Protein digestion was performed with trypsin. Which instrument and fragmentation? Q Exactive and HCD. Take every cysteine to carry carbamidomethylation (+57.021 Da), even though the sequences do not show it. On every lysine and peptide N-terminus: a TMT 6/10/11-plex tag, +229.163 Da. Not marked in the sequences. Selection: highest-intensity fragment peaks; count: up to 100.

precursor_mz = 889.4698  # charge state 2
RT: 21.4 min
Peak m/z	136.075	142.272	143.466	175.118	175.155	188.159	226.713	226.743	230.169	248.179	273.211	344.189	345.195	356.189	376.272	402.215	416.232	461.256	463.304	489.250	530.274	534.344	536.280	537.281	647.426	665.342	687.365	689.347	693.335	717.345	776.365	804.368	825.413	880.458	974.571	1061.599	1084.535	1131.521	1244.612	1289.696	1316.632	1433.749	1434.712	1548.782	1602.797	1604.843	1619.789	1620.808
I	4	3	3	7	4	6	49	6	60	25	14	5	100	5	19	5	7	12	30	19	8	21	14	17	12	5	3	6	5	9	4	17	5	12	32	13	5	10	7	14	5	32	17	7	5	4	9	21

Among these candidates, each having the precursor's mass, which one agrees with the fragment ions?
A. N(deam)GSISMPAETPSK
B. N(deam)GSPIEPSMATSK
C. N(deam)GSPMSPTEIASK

C = N(deam)GSPMSPTEIASK. How many b and y ions does each candidate match? 8 for A, 7 for B and 15 for C.

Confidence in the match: confident
Fragment ions:
230.169: whole tag
345.195: b1
376.272: y1
402.215: b2
461.256: a3
463.304: y2
489.250: b3
534.344: y3
647.426: y4
689.347: a5
717.345: b5
804.368: b6
880.458: precursor-18(2+)
974.571: y7
1061.599: y8
1131.521: b9
1244.612: b10
1289.696: y10
1433.749: y12